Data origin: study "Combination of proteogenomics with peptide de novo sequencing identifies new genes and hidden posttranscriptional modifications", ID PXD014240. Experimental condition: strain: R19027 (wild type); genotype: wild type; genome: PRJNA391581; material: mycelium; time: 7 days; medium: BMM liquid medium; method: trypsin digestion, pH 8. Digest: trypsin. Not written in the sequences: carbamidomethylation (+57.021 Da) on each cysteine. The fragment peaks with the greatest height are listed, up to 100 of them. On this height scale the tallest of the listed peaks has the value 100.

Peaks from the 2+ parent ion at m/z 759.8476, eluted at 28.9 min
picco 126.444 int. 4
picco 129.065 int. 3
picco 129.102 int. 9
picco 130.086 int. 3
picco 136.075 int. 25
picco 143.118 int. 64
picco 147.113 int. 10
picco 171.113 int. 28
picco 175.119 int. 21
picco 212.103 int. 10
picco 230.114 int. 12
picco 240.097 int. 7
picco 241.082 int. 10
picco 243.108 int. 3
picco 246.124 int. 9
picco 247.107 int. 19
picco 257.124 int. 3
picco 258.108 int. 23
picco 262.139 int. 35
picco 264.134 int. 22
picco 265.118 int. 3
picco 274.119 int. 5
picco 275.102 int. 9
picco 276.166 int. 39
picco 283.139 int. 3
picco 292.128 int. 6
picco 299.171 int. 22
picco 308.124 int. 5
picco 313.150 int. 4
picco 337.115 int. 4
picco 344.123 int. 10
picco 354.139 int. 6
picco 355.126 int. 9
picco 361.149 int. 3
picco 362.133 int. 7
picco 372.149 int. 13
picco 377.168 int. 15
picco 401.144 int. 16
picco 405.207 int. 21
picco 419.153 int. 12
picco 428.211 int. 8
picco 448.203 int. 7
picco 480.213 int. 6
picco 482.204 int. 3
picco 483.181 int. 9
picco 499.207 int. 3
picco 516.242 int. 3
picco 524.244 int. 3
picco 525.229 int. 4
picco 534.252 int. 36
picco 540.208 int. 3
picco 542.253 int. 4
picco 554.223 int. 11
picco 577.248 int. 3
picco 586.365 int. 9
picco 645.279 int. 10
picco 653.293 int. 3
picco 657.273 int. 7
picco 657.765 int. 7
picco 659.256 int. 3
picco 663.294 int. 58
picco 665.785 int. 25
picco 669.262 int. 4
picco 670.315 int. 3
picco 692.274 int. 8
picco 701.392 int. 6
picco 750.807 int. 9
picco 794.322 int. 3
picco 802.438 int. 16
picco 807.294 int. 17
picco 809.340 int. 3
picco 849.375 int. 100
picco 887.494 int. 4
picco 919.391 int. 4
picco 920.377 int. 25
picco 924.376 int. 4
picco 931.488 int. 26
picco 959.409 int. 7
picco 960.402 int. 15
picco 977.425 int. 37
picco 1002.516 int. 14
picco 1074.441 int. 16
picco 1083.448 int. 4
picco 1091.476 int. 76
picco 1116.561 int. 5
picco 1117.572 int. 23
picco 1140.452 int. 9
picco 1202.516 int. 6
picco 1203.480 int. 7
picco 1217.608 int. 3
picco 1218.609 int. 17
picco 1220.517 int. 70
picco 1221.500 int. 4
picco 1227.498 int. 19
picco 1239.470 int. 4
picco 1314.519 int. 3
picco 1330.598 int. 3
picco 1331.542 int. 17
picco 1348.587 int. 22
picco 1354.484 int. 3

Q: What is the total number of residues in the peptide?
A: Residue count: 12.

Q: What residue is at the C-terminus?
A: R = arginine.

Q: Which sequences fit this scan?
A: GIQENQWEEETR
Chance of being right: 0.99

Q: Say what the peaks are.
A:
- 175.119: y1
- 276.166: y2
- 405.207: y3
- 534.252: y4
- 663.294: y5
- 849.375: y6
- 977.425: y7
- 1091.476: y8
- 1220.517: y9
- 1348.587: y10
- 171.113: b2
- 299.171: b3
- 428.211: b4
- 542.253: b5
- 670.315: b6
- 516.242: y4-H2O
- 645.279: y5-H2O
- 960.402: y7-NH3
- 480.213: y7-H2O^2
- 1074.441: y8-NH3
- 1202.516: y9-H2O
- 1203.480: y9-NH3
- 1331.542: y10-NH3
- 665.785: y10-H2O^2
- 524.244: b5-H2O
- 525.229: b5-NH3
- 653.293: b6-NH3
- 143.118: a2
- 240.097: int(QE-H2O)
- 243.108: int(NQ)
- 258.108: int(QE)
- 354.139: int(QEN-H2O)
- 372.149: int(QEN)
Likely interfering peptide: AASATNAETDAAAVVR [z=2] - b3 230.114, y6 586.365, y7 701.392, y8 802.438, y9 931.488, y10 1002.516, y11 1116.561, y12 1217.608